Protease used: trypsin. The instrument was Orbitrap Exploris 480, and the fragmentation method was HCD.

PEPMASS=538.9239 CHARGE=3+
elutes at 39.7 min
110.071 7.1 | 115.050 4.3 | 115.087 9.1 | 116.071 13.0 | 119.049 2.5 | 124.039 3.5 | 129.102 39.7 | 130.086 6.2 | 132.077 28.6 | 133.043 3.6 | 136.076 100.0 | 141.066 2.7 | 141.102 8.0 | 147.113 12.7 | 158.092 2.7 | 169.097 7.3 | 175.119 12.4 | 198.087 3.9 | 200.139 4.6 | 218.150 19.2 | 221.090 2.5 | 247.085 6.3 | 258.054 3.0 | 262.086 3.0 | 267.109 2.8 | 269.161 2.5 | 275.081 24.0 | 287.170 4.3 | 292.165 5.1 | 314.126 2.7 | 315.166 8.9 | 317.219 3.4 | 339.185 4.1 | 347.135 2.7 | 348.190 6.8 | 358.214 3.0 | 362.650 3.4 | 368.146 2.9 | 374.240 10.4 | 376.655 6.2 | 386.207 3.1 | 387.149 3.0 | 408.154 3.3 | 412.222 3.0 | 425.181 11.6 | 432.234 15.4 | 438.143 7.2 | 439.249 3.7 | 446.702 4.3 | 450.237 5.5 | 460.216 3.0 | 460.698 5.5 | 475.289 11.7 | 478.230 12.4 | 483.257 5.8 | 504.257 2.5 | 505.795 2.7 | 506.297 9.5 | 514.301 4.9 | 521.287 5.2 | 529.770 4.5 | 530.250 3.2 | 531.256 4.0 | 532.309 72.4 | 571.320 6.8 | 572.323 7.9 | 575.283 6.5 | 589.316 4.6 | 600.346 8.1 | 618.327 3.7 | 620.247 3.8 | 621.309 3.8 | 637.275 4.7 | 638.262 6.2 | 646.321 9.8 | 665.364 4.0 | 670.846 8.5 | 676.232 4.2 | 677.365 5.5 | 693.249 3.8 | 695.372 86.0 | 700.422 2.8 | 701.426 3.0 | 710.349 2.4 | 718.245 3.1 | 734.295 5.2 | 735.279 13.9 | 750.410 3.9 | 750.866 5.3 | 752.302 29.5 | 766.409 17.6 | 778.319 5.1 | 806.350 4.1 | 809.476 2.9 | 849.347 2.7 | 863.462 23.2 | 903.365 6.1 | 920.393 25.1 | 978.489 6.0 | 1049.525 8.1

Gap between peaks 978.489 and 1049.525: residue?
Peak-to-peak difference 71.036; matches alanine (A), residue mass 71.037.

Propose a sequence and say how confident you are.
#1 NC[Carbamidomethyl]YKADPAYGTGVAK (99%)

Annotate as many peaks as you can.
imm(Y) 136.076; y7 695.372; y6 532.309; y1-H2O 129.102; b6 752.302; b8 920.393; b2 275.081; y9 863.462; y2 218.150; y8 766.409; y9^2 432.234; b6-NH3 735.279; y1 147.113; int(YKAD) 478.230; y5 475.289; b7^2 425.181; y4 374.240; int(KAD) 315.166; y13^2 670.846; y11 1049.525; int(PA-CO) 141.102; int(PA) 169.097; b3 438.143; y7^2 348.190; a2 247.085; y1-NH3 130.086; b6^2 376.655; b8-NH3 903.365; y10 978.489; y7-H2O 677.365; b8^2 460.698; y14^2 750.866; b6-H2O 734.295; int(YK) 292.165; y6-H2O 514.301; b5 637.275; y2-H2O 200.139; y12^2 589.316; y7-H2O^2 339.185; b5-NH3 620.247; imm(C(cam)) 133.043; y3 317.219; int(KADP) 412.222; b2-NH3 258.054; b6-NH3^2 368.146; int(YG) 221.090

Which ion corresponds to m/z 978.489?
The peak at m/z 978.489 comes from y10, that is, the last 10 residues (DPAYGTGVAK), charge 1+.

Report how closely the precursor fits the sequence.
Calc. m/z 538.9242, error -0.6 ppm.